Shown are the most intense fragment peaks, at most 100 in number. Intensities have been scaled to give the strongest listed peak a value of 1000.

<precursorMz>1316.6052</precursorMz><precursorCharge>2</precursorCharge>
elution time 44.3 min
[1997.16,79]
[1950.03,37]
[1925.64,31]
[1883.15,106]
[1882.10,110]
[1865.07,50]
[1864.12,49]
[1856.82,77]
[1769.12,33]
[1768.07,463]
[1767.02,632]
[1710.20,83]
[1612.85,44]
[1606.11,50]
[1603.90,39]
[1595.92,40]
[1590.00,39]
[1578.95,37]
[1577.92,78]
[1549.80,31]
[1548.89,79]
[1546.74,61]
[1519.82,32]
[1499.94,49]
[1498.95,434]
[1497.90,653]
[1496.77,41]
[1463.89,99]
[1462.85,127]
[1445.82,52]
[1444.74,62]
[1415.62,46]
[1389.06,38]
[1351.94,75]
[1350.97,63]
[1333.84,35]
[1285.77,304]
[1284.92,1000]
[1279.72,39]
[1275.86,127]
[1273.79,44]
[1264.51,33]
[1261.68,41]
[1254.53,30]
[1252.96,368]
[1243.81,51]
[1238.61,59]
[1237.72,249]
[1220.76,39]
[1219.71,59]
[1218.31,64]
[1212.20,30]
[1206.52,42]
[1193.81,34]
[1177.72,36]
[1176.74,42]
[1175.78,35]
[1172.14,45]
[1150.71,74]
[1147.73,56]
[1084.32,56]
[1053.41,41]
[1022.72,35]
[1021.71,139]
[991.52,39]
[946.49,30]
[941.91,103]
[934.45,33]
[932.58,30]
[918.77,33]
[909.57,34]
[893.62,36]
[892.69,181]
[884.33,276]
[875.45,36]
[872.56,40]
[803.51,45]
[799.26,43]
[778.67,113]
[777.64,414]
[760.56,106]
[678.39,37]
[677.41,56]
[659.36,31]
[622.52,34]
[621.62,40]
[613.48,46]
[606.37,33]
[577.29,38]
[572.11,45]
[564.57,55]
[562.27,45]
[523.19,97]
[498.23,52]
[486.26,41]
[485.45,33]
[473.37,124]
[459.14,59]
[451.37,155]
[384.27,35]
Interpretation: [Acetyl]-M[Oxidation]M[Oxidation]EGLDDGPDFLSEEDRGLK[iTRAQ8plex] [0.99]
Precursor mass error: -1.1 ppm; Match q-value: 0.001; From protein: Sorting nexin (Snx6, A0A8I5ZS69)
Annotated peaks:
ion	m/z
y1	451.37
b4	523.19
y2	564.57
y3	621.62
y4-NH3	760.56
y4	777.64
y4 iso1	778.67
y13²⁺	884.33
y5	892.69
y5 iso1	893.62
y14²⁺	941.91
y6	1021.71
y6 iso1	1022.72
y7	1150.71
y8-H2O	1219.71
y8	1237.72
y8 iso1	1238.61
a11	1254.53
b11-H2O	1264.51
y9-NH3	1333.84
y9	1350.97
y10	1497.90
y10 iso1	1498.95
y11-NH3	1595.92
y11	1612.85
y12	1710.20
y13	1767.02
y13 iso1	1768.07
y14-H2O	1864.12
y14	1882.10
y14 iso1	1883.15
y15	1997.16

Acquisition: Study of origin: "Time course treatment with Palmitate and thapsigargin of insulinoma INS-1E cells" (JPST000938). Sample species: Rattus rattus. Recorded for this sample: material: INS-1E insulinoma cells; strain: INS-1E. Protease used: trypsin. Instrument = LTQ Orbitrap Velos; fragmentation = CID. Fragment masses are of low resolution, good to about 0.5 m/z.